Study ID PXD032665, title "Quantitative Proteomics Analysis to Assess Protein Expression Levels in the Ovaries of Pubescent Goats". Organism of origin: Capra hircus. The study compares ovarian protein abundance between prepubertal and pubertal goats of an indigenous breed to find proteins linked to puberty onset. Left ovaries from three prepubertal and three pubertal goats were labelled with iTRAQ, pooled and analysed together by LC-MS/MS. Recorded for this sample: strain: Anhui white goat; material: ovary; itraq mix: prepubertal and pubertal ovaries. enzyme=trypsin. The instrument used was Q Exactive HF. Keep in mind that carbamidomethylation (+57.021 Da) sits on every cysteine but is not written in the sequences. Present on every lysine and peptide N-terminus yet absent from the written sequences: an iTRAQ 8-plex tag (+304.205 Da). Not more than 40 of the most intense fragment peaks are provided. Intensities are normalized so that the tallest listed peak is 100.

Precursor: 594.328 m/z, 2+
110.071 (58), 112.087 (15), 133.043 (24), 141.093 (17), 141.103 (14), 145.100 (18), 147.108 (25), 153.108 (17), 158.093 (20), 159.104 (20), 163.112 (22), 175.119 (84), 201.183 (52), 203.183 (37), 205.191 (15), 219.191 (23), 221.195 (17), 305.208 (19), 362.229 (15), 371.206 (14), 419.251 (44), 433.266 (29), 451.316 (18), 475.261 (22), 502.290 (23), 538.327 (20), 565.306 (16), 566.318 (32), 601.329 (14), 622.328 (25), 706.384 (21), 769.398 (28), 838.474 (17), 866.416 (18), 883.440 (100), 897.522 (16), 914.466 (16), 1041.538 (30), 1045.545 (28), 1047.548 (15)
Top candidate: NFFSNVR, probability 99%
Mods: only the fixed ones; Formula: C47[13C]7H82N15[15N]O14; Cleavages seen: 5 of 6; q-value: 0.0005; Order taken from the database: S4-N5
Peak labels: y1 175.12, y4 475.26, y5 622.33, y6 769.40, b1 419.25, b2 566.32, b5 914.47, y1-NH3 158.09, y3-NH3 371.21, a2 538.33, imm. R-NH3 112.09